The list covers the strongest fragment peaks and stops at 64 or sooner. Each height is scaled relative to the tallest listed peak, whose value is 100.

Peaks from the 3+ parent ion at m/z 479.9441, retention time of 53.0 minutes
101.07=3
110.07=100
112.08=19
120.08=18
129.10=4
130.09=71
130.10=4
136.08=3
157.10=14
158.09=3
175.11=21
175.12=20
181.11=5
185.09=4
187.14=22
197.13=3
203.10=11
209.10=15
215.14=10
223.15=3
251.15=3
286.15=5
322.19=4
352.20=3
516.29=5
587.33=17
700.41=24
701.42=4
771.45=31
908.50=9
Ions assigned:
ion	m/z
y1 +R	175.12
y4 +NVQ	516.29
y5 +A	587.33
y6 +I	700.41
y7 +A	771.45
y8 +H	908.50
b2 +TT	203.10
y1-NH3	158.09
y2-NH3	286.15
b2-H2O	185.09
a2	175.11
int HA-CO	181.11
int TL-CO	187.14
int TL-H2O	197.13
int HA	209.10
int TL	215.14
int LH-CO	223.15
int LH	251.15
int LHA	322.19
int TLH	352.20
immonium Q	101.07
immonium H	110.07
Best match: TTLTLHAIANVQR
Estimated confidence: 0.99
Modifications: none
Theoretical neutral mass: 1436.8100 Da
Precursor mass error: +0.4 ppm
Share of listed intensity explained: 70%
Bonds covered: 7 of 12
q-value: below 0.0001

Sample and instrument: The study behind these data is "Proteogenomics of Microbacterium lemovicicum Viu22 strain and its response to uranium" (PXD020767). Sample: Microbacterium sp. LEw-1055. Experimental condition: strain: Viu22. The digestion used trypsin. Measurements were performed with Q Exactive HF as the instrument.